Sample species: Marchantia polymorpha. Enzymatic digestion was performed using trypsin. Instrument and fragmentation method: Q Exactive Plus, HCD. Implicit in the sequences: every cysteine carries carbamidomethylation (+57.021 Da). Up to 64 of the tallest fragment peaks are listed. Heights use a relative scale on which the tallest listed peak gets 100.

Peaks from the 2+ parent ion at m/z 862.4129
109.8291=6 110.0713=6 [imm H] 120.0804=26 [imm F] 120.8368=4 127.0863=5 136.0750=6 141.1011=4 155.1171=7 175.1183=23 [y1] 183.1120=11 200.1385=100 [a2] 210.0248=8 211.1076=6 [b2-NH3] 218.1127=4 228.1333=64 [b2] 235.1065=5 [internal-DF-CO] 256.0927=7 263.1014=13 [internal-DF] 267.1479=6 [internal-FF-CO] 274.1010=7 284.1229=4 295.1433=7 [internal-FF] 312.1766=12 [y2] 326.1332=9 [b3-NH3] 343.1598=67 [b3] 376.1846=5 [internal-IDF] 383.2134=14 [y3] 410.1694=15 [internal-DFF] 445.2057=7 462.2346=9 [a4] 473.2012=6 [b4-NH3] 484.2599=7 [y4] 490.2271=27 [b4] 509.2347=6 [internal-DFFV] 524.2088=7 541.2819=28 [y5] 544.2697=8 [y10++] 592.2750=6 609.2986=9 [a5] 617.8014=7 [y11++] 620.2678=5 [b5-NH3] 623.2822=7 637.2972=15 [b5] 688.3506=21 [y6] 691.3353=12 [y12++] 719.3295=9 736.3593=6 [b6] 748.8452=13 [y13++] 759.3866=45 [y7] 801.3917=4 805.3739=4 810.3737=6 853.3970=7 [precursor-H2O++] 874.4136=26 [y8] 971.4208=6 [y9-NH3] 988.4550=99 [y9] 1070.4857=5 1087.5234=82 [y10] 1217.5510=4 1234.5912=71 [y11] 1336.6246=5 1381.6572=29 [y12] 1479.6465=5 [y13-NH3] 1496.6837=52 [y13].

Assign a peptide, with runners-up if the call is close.
1. NIDFFVNDAFGTAHR [99%]

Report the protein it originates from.
Phosphoglycerate kinase (AXG93_1543s1030, A0A176VXE6), residues 238 to 252.